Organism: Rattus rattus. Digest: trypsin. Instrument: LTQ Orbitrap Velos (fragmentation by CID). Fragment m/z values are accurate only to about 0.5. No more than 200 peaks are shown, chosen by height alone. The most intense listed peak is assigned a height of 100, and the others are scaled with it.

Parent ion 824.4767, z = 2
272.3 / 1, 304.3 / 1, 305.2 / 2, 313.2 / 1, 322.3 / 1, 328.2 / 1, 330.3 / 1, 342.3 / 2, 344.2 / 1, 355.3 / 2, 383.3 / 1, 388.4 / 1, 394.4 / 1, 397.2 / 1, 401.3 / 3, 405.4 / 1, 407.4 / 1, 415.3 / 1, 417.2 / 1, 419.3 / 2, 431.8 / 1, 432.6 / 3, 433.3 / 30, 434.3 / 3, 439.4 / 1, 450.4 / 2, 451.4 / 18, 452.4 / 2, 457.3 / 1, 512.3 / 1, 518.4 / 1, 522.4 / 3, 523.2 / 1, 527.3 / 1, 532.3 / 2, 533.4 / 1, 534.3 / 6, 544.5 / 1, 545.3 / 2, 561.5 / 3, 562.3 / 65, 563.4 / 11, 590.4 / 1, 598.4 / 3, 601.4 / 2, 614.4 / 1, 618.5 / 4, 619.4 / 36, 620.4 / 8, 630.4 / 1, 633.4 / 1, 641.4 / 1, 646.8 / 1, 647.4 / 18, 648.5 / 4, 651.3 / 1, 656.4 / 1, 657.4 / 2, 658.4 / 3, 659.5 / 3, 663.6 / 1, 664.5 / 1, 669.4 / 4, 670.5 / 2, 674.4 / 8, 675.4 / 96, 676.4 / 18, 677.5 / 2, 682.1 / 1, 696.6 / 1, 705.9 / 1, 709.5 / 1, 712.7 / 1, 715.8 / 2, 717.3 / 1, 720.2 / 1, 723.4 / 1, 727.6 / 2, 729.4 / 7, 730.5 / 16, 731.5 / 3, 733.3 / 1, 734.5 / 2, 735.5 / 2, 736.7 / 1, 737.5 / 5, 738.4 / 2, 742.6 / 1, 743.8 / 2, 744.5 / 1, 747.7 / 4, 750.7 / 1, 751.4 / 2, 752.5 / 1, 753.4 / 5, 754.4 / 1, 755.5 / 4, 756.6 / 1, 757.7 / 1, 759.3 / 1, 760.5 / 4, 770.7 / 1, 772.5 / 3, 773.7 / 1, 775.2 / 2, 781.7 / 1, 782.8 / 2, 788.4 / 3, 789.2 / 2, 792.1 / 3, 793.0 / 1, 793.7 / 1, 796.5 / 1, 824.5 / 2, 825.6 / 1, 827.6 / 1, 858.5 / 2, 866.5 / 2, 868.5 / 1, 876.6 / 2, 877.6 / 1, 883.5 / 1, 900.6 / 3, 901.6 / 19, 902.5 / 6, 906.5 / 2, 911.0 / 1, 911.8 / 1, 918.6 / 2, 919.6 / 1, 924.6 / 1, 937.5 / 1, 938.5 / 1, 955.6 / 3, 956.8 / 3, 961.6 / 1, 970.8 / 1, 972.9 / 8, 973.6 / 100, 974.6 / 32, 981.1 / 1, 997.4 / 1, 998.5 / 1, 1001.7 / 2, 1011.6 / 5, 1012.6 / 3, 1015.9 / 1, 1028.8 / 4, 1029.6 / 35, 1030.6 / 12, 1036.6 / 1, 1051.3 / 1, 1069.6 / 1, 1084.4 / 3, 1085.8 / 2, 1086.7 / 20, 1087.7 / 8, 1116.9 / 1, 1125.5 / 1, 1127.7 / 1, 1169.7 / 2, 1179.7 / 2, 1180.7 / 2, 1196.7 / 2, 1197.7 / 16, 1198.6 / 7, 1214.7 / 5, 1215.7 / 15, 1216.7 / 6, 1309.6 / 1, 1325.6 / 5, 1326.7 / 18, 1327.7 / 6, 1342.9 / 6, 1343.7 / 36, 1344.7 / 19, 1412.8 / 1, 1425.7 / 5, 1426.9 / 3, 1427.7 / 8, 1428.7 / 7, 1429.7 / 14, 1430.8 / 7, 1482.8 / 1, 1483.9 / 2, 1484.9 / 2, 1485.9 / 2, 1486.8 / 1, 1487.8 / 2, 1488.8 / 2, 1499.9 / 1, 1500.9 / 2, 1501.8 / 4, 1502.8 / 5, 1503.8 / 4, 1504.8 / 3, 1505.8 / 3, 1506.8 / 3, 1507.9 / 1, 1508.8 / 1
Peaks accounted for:
ion	m/z
y1	451.4
y2	522.4
y3	619.4
y5	876.6
y6	973.6
y7	1086.7
y8	1215.7
b1	433.3
b2	562.3
b3	675.4
b4	772.5
b5	901.6
b6	1029.6
b8	1197.7
y4-NH3	730.5
y5-H2O	858.5
y6-H2O	955.6
b3-H2O	657.4
b3-NH3	658.4
b4-NH3	755.5
b6-H2O	1011.6
b8-H2O	1179.7
a2	534.3
a3	647.4
a8	1169.7
y1 M+1	452.4
y2 M+1	523.2
b2 M+1	563.4
y3 M+1	620.4
b3 M+1	676.4
y4-NH3 M+1	731.5
b4-NH3 M+1	756.6
b4 M+1	773.7
y5 M+1	877.6
b5 M+1	902.5
y6 M+1	974.6
b6 M+1	1030.6
y7 M+1	1087.7
b8-H2O M+1	1180.7
y8 M+1	1216.7
Top candidate: (itraq8)-QELPEQPAK(itraq8)
How sure: high
Also possible: none found
Mods: an iTRAQ 8-plex tag on the N-terminus and an iTRAQ 8-plex tag on K9; Mass error: -3.9 ppm; Explained intensity: 61%; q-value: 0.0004; Measured neutral mass: 1646.939 Da; Order taken from the database: none